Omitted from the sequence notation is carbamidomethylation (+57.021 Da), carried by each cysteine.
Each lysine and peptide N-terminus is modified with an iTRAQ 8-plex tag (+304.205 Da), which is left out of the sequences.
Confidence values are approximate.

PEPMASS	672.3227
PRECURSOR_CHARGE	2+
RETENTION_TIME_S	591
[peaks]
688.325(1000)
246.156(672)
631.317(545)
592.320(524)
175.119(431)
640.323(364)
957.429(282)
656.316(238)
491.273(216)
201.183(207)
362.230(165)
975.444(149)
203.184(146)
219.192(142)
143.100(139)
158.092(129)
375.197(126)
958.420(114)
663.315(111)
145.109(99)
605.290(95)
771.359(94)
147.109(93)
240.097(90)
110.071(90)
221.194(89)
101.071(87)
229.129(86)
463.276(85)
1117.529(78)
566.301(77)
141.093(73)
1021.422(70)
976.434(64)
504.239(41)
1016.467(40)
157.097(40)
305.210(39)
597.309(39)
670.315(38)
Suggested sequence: GEM[+15.9949]TTEEAR [confident, 99%]
Modifications: oxidation on M3 | Error: -2.5 ppm | Source protein: Phasin family protein (MAE_39750, B0JQS8)
Peak assignments: 158.092 [y1-NH3]; 175.119 [y1]; 229.129 [y2-NH3]; 246.156 [y2]; 305.210 [whole tag]; 362.230 [b1]; 375.197 [y3]; 463.276 [a2]; 491.273 [b2]; 504.239 [y4]; 605.290 [y5]; 640.323 [precursor-CH4SO++]; 663.315 [precursor-H2O++]; 688.325 [y6-H2O]

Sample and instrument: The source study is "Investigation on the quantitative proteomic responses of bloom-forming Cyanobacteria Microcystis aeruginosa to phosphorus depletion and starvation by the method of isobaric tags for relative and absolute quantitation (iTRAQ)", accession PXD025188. Sample origin: Microcystis aeruginosa. Proteolytic enzyme: trypsin. Fragmentation: HCD; instrument: Q Exactive HF.